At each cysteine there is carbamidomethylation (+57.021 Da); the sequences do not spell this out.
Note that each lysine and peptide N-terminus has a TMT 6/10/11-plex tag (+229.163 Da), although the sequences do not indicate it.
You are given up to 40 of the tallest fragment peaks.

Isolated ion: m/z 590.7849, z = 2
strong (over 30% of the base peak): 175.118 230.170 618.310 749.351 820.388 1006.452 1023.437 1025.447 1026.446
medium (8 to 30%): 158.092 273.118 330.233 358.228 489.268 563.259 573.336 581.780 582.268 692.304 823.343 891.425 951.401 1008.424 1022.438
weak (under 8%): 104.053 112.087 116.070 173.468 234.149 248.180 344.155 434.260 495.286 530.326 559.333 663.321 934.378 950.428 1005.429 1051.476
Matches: {"QMEMAADR": "99%"}
Formula: C44[13C]4H82N13[15N]O16S2; Matched intensity: 61%; Cleavages seen: 7 of 7; Protein match: Pyruvate dehydrogenase E1 component subunit alpha, mitochondrial (CTHT_0069820, G0SHF3); Protein positions: 92-99; Observed mass: 1179.555 Da; Residues the ladder does not order: none
Fragment assignments: 104.053 = imm M; 112.087 = imm R-NH3; 158.092 = y(1)-NH3; 175.118 = y(1); 230.170 = cleaved tag; 273.118 = y(2)-NH3; 330.233 = a(1); 344.155 = y(3)-NH3; 358.228 = b(1); 489.268 = b(2); 563.259 = y(5); 581.780 = prec-H2O(2+); 582.268 = prec-NH3(2+); 618.310 = b(3); 692.304 = y(6); 749.351 = b(4); 820.388 = b(5); 823.343 = y(7); 891.425 = b(6); 1006.452 = b(7)

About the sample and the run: Material from Thermochaetoides thermophila was analysed. The sample: strain: CGMCC 3.17990; material: mycelium; medium: CCM medium; time: 3 days growth; temperature: 30, 50 and 55 °C mixed in one TMT set; fraction: 5. Protease for the digest: trypsin. The fragmentation method was HCD, and the measurements were made on Q Exactive Plus.